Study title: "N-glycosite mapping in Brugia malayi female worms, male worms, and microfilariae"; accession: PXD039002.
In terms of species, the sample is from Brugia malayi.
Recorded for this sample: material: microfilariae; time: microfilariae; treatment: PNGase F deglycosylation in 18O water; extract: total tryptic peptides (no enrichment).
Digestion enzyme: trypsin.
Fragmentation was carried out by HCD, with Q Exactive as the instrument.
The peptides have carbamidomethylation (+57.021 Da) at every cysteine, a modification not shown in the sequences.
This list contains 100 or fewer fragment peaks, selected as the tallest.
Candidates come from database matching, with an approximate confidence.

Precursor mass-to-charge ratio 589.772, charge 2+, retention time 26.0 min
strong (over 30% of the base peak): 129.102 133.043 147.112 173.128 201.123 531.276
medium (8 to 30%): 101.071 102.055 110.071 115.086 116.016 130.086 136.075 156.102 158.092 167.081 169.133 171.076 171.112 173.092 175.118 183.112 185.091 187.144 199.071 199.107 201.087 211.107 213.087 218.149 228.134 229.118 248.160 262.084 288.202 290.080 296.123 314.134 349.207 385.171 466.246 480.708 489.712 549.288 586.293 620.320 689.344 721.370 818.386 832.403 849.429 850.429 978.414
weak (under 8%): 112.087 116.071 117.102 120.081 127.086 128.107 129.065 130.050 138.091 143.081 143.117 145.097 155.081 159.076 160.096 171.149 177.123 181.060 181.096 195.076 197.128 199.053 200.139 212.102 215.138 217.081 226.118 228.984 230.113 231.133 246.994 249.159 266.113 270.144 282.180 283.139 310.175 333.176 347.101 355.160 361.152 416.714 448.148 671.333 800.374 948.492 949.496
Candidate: SLCEGTPTDAK, 0.99
Modified residues: only the fixed ones
Formula: C47H79N13O20S
Calculated mass: 1177.5285 Da
Explained intensity: 47%
Bonds covered: 7 of 10
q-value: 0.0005
Neutral mass: 1177.529 Da
Matched peaks:
immonium E: 102.06
y1-H2O: 129.10
y1-NH3: 130.09
immonium C(cam): 133.04
y1: 147.11
a2: 173.13
b2-H2O: 183.11
y2-H2O: 200.14
b2: 201.12
y2: 218.15
int(PTD-H2O): 296.12
int(PTD): 314.13
y3: 333.18
int(CEG): 347.10
b3: 361.15
int(EGTP): 385.17
int(CEGT): 448.15
y9-H2O^2: 480.71
y9^2: 489.71
y5: 531.28
y7-H2O: 671.33
y7: 689.34
y8-H2O: 800.37
y8: 818.39
y9: 978.41
Looks chimeric with: EVVQTAAETTK (2+, m/z 588.81): b2 229.12, y2 248.16, y3 349.21, y5 549.29, y6 620.32, y7 721.37, y8 849.43, y9 948.49